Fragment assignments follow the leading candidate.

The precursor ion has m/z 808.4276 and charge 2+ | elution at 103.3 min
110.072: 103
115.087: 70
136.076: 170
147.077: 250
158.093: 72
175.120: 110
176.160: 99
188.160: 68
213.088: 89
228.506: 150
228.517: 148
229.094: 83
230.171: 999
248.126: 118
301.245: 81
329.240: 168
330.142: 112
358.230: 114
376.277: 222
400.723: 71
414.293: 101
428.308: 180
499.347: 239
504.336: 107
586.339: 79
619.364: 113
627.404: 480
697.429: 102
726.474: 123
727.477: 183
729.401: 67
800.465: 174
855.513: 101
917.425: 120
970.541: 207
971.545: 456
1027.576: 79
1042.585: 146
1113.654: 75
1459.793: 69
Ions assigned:
147.077  y1 +Q
248.126  y2 +T
329.240  b1 +[+229.1629]-V
428.308  b2 +V
499.347  b3 +A
627.404  b4 +Q
726.474  b5 +V
855.513  b6 +E
970.541  b7 +D
301.245  a1
330.142  internal NNT
230.171  tag ion
Match: [+229.1629]-VVAQVEDAVNNTQ, probability 99%
Mods: a TMT 6/10/11-plex tag on the N-terminus
Molecular formula: C65[13C]4H115N18[15N]O25
Precursor mass error: -0.6 ppm
Matched intensity: 47%
Bond coverage: 9 of 12
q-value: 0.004
Protein match: Eukaryotic translation initiation factor 3 subunit C (NIP1, P32497)
Observed mass: 1614.841 Da
Termini: one end was not made by the enzyme

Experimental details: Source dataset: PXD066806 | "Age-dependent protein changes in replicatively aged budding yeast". Sample organism: Saccharomyces cerevisiae. Experimental condition: strain: BY4743 (diploid); material: isolated nuclei. The enzyme used for digestion was trypsin. The measurements were made on Q Exactive.